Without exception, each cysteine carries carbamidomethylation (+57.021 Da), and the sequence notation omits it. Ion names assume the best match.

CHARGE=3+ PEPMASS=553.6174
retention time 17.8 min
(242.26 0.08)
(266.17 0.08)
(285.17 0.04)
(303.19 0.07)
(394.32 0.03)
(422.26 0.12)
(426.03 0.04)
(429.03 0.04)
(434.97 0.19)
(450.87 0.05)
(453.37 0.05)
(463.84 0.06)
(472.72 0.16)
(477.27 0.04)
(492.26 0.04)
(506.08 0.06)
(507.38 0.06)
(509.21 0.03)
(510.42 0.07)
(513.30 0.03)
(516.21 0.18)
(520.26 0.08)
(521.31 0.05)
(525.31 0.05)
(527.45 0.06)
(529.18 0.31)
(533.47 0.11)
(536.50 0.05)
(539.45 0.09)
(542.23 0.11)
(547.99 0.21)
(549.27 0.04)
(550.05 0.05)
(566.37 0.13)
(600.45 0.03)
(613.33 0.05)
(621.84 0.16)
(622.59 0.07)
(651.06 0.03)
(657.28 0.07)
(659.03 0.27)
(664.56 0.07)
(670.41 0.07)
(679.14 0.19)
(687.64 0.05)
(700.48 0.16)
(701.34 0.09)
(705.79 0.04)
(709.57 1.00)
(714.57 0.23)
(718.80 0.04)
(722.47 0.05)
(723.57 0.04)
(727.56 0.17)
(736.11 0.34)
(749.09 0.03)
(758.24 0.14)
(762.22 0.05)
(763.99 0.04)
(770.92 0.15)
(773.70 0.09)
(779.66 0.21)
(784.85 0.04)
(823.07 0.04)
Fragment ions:
472.72: y7 2+
529.18: y4
547.99: precursor-H2O 3+
621.84: y9 2+
679.14: y10 2+ or b11 2+
700.48: y5
701.34: y5 13C
736.11: y11 2+
779.66: y12 2+
Best candidate: TSNNWLSRK(+43.01)PEQR
Confidence: moderate
Alternatives: none

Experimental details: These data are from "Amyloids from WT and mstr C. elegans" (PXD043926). The analysed material came from Caenorhabditis elegans. Enzyme: trypsin. Instrument: Orbitrap Fusion Lumos; fragmentation: HCD. Fragments were measured at unit resolution, so match them within 0.5 m/z.